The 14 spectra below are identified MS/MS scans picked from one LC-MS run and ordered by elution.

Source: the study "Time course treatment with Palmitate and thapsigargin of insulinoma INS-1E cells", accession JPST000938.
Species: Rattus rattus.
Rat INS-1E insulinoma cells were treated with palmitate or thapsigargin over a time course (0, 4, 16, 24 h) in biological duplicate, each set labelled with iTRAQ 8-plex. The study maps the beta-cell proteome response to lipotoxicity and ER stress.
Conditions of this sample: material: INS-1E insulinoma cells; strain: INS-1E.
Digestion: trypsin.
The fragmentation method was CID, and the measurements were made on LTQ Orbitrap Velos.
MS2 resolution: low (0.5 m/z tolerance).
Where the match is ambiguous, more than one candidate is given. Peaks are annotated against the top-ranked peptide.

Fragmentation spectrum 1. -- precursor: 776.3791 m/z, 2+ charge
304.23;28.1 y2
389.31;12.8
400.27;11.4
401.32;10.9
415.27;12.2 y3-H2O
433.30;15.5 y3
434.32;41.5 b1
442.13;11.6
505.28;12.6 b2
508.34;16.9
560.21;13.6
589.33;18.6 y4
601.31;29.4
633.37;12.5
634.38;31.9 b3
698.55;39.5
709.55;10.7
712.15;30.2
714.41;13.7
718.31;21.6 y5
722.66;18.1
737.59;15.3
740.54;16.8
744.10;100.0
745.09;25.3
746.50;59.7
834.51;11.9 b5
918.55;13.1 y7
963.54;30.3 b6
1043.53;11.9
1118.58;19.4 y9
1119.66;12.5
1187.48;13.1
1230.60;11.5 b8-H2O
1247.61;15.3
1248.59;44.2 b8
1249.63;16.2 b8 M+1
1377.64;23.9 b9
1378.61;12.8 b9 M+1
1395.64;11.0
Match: (+304.21)-EAEEAEREER (0.99)
Modifications: an iTRAQ 8-plex tag on the N-terminus
Chemical formula: C55[13C]7H102N19[15N]O26
Error: -2.8 ppm
Observed mass: 1550.744 Da
Order not shown by the fragments: E4-A5

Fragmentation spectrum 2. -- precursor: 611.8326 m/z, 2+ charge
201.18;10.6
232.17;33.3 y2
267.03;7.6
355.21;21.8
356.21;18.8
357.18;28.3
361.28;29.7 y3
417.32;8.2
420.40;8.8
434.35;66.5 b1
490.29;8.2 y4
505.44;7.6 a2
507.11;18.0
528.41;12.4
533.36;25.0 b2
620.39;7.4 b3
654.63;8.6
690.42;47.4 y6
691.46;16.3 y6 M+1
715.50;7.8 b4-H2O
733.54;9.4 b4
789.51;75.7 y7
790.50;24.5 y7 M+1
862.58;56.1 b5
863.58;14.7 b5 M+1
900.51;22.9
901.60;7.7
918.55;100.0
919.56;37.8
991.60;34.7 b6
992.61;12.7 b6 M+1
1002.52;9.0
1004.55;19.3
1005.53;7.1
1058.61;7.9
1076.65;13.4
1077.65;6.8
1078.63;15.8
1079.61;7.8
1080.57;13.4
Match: (+304.21)-EVSLEEGR (0.99)
Modifications: an iTRAQ 8-plex tag on the N-terminus
Chemical formula: C44[13C]7H87N14[15N]O19
Error: -0.1 ppm
Observed mass: 1221.651 Da
Order not shown by the fragments: G7-R8

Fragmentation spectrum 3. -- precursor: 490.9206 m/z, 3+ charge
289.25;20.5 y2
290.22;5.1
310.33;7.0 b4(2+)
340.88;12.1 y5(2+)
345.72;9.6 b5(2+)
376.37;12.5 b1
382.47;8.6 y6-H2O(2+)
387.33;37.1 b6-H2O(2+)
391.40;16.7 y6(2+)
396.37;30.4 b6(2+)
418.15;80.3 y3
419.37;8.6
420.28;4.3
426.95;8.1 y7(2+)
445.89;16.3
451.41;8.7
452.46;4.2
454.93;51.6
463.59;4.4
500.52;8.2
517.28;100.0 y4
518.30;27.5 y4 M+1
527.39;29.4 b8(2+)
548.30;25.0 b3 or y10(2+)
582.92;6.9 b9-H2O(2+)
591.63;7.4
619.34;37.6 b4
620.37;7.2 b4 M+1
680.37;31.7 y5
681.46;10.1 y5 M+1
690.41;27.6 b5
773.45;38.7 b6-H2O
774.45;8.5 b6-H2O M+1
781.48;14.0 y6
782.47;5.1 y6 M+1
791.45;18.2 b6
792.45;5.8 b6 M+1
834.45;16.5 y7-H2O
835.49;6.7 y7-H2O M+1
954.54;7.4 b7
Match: (+304.21)-ADGAATYVENR (0.99)
Modifications: an iTRAQ 8-plex tag on the N-terminus
Chemical formula: C55[13C]7H99N18[15N]O22
Error: -1.2 ppm
Observed mass: 1469.740 Da
Order not shown by the fragments: D2-A4, N10-R11

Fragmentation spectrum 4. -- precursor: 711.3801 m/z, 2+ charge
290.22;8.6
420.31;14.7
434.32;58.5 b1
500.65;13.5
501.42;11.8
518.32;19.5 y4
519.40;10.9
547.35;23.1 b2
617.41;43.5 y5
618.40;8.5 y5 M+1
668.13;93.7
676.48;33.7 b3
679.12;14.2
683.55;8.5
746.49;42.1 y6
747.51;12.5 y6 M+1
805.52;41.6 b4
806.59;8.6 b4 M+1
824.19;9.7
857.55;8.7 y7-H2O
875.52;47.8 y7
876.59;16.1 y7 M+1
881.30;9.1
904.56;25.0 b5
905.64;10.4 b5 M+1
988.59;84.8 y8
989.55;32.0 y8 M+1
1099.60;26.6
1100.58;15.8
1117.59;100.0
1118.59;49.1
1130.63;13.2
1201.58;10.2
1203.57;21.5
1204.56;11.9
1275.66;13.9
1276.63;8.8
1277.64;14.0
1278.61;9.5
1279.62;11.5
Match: (+304.21)-ELEEVSQQR (0.99)
Modifications: an iTRAQ 8-plex tag on the N-terminus
Chemical formula: C52[13C]7H100N17[15N]O22
Error: -0.6 ppm
Observed mass: 1420.746 Da
Order not shown by the fragments: S6-R9

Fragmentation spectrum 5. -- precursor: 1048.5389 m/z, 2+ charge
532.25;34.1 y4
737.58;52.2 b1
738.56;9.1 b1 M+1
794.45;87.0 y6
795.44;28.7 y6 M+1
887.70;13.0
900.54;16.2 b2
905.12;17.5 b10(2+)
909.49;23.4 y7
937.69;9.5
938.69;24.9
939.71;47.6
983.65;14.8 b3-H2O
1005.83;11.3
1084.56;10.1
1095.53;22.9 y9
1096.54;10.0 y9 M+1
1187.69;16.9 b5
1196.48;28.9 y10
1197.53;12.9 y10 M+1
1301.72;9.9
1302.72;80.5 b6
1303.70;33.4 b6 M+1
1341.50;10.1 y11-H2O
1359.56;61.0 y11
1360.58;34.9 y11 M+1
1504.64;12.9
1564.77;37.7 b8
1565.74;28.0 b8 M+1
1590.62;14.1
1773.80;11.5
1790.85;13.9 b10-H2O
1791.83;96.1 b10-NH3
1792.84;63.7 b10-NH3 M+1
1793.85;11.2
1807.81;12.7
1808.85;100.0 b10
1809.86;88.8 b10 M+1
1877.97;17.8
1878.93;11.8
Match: (+304.21)-K(+304.21)YTGEDFDEDLR (0.99)
Modifications: an iTRAQ 8-plex tag on the N-terminus and an iTRAQ 8-plex tag on K1
Chemical formula: C78[13C]14H142N22[15N]2O31
Error: -2.4 ppm
Observed mass: 2095.063 Da
Order not shown by the fragments: G4-E5, F7-D8, E9-D10, L11-R12

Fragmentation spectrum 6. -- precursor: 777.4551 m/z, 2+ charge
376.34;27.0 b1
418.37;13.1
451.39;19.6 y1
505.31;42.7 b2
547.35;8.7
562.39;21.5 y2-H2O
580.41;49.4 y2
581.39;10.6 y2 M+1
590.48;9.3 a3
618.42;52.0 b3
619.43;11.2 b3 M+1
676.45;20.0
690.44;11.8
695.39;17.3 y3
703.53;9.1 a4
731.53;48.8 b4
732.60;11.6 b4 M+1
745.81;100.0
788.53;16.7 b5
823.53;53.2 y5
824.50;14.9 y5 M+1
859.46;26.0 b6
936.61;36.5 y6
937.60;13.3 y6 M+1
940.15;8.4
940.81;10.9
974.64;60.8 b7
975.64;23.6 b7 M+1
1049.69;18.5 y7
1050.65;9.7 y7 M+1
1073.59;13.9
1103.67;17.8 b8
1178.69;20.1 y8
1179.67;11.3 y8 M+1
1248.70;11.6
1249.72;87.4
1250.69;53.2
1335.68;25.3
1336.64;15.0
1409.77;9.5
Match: (+304.21)-AELLGADEK(+304.21) (0.99)
Modifications: an iTRAQ 8-plex tag on the N-terminus and an iTRAQ 8-plex tag on K9
Chemical formula: C54[13C]14H116N16[15N]2O22
Error: +2.2 ppm
Observed mass: 1552.896 Da
Order not shown by the fragments: none

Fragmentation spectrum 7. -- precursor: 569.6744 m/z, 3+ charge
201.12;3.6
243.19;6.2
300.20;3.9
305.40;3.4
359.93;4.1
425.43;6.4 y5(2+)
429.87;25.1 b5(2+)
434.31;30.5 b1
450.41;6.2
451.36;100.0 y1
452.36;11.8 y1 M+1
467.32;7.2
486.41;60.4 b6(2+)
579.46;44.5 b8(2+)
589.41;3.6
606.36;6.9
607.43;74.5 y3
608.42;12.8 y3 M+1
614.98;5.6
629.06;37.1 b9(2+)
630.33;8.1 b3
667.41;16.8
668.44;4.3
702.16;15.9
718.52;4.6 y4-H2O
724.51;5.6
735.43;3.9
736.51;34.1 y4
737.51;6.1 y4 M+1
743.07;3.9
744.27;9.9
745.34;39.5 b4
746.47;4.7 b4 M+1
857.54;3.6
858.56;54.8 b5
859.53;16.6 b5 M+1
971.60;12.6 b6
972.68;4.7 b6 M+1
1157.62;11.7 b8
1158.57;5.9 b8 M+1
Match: (+304.21)-EPVDIIEGVK(+304.21) (0.99)
Modifications: an iTRAQ 8-plex tag on the N-terminus and an iTRAQ 8-plex tag on K10
Chemical formula: C63[13C]14H131N17[15N]2O23
Error: -3.6 ppm
Observed mass: 1706.001 Da
Order not shown by the fragments: P2-V3

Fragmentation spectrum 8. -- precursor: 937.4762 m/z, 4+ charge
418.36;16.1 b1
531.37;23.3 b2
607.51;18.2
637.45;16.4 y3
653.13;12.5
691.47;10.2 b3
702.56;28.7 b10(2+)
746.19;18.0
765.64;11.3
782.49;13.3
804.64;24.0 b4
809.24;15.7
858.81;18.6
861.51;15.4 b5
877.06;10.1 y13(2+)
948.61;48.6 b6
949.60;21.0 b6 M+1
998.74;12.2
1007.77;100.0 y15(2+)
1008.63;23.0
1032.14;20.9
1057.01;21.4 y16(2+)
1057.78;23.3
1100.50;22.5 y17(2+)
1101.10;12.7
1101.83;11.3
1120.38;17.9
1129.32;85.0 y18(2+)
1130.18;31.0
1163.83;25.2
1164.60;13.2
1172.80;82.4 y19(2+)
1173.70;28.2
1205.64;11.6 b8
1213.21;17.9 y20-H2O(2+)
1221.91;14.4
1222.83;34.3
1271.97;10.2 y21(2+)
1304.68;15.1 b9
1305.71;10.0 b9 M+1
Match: (+304.21)-LIC(+57.02)LGSPC(+57.02)VVSGSVC(+57.02)TDAELSEDRTVEGK(+304.21) (0.99)
Modifications: an iTRAQ 8-plex tag on the N-terminus, carbamidomethylation on C3, carbamidomethylation on C8, carbamidomethylation on C15 and an iTRAQ 8-plex tag on K29
Chemical formula: C142[13C]14H264N42[15N]2O55S3
Error: -0.8 ppm
Observed mass: 3745.876 Da
Order not shown by the fragments: P7-C8, C15-T16, D17-V26, E27-K29

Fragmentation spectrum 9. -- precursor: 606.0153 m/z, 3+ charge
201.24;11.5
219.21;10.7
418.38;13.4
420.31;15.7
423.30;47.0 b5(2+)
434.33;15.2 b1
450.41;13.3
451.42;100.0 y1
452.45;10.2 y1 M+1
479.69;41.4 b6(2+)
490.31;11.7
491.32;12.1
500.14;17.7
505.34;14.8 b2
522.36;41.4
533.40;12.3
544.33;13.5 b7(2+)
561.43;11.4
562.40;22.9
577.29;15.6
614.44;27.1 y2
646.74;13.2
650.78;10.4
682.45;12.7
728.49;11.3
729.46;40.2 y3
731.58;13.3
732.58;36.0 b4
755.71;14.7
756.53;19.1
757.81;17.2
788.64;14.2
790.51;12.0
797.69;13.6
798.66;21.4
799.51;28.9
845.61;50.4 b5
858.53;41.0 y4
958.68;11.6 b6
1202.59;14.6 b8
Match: (+304.21)-EAVQLLEDYK(+304.21) (0.99)
Modifications: an iTRAQ 8-plex tag on the N-terminus and an iTRAQ 8-plex tag on K10
Chemical formula: C68[13C]14H134N18[15N]2O25
Error: +0.1 ppm
Observed mass: 1815.024 Da
Order not shown by the fragments: V3-Q4

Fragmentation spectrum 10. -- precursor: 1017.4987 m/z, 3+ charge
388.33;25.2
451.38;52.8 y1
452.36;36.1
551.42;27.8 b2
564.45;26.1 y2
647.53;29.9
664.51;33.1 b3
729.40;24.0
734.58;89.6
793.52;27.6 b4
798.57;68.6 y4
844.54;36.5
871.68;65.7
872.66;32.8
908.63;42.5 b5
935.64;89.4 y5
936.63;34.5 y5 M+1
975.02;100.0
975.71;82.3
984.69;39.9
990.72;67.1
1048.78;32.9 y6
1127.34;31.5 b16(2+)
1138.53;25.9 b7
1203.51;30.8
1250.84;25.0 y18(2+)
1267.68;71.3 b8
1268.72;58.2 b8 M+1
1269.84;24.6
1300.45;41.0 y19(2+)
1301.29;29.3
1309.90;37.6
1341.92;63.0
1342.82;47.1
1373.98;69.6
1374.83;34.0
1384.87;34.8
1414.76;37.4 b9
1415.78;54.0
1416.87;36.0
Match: (+304.21)-M(+15.99)VIEDETEFC(+57.02)GEELLHSM(+15.99)LK(+304.21) (0.99)
Modifications: an iTRAQ 8-plex tag on the N-terminus, oxidation on M1, carbamidomethylation on C10, oxidation on M18 and an iTRAQ 8-plex tag on K20
Chemical formula: C117[13C]14H212N30[15N]2O44S3
Error: -5.4 ppm
Observed mass: 3049.474 Da
Order not shown by the fragments: E6-T7, C10-L14, S17-M18

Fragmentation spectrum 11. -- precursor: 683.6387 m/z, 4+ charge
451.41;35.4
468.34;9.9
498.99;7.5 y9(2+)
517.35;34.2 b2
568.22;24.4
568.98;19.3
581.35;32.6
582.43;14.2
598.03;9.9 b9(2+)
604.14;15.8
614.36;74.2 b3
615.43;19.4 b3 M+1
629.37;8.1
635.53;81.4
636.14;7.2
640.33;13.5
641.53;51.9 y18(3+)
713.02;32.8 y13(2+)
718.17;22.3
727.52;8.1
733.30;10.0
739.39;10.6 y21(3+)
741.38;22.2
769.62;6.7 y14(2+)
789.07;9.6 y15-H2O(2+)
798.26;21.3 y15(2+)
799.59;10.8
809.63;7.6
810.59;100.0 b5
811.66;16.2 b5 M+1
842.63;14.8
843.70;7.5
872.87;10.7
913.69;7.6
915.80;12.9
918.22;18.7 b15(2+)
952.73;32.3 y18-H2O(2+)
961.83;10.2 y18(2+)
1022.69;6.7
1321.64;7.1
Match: (+304.21)-VLPPVPTEGLTPDDVPALADRVR (0.90)
Modifications: an iTRAQ 8-plex tag on the N-terminus
Chemical formula: C115[13C]7H203N32[15N]O37
Error: +1.2 ppm
Observed mass: 2730.526 Da
Order not shown by the fragments: V1-L2, P4-V5, P6-E8, T11-D14, P16-R23

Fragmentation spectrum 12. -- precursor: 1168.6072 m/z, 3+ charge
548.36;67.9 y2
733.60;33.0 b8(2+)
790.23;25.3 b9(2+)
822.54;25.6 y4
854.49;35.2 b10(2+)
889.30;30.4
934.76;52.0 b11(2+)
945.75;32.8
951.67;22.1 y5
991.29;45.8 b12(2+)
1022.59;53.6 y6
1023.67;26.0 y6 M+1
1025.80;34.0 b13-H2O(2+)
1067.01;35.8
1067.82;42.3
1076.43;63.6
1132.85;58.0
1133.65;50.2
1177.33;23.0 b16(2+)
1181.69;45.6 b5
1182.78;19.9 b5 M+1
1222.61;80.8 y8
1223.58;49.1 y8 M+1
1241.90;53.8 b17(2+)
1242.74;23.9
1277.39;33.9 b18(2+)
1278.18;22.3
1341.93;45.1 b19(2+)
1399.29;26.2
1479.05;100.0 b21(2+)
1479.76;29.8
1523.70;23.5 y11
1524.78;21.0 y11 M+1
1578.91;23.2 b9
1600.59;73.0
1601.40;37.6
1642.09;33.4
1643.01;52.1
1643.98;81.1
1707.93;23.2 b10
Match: (+304.21)-K(+304.21)AEEDGNLLEC(+57.02)ISTLAEAENC(+57.02)PK(+304.21) (0.99)
Modifications: an iTRAQ 8-plex tag on the N-terminus, an iTRAQ 8-plex tag on K1, carbamidomethylation on C11, carbamidomethylation on C21 and an iTRAQ 8-plex tag on K23
Chemical formula: C127[13C]21H247N38[15N]3O51S2
Error: -1.5 ppm
Observed mass: 3502.800 Da
Order not shown by the fragments: K1-D5, G6-L8, S13-L15, N20-C21, P22-K23

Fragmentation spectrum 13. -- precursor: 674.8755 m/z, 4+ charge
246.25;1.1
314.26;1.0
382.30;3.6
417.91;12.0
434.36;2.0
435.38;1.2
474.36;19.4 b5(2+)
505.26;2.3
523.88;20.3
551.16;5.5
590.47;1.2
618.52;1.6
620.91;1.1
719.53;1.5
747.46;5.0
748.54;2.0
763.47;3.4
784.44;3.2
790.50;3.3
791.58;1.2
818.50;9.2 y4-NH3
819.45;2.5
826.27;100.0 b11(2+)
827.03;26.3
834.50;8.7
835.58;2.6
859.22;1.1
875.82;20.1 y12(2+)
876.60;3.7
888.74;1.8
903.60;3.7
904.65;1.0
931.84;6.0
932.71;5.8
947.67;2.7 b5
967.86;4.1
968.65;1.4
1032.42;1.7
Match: (+304.21)-EQQEQLSFQQTPIDRLK(+304.21) (0.90)
Modifications: an iTRAQ 8-plex tag on the N-terminus and an iTRAQ 8-plex tag on K17
Chemical formula: C104[13C]14H194N32[15N]2O37
Error: -0.9 ppm
Observed mass: 2695.473 Da
Order not shown by the fragments: E1-Q5, L6-T11, P12-K17

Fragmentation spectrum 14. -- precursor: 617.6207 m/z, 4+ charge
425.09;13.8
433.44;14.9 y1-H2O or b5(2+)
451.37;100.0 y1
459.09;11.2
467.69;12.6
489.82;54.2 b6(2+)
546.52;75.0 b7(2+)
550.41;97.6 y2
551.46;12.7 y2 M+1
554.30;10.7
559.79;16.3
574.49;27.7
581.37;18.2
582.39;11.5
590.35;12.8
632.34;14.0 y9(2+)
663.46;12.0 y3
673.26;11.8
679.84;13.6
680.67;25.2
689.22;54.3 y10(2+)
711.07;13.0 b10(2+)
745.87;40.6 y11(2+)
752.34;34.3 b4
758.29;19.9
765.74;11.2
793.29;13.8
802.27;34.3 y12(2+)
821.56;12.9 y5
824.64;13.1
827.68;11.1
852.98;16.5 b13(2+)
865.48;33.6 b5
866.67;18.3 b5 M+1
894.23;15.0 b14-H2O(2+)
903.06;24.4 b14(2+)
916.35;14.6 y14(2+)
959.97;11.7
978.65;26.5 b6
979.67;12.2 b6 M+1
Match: (+304.21)-C(+57.02)TADILLLDTLLGTLVK(+304.21) (0.99)
Modifications: an iTRAQ 8-plex tag on the N-terminus, carbamidomethylation on C1 and an iTRAQ 8-plex tag on K17
Chemical formula: C97[13C]14H195N25[15N]2O32S
Error: -2.3 ppm
Observed mass: 2466.454 Da
Order not shown by the fragments: C1-A3, D9-T10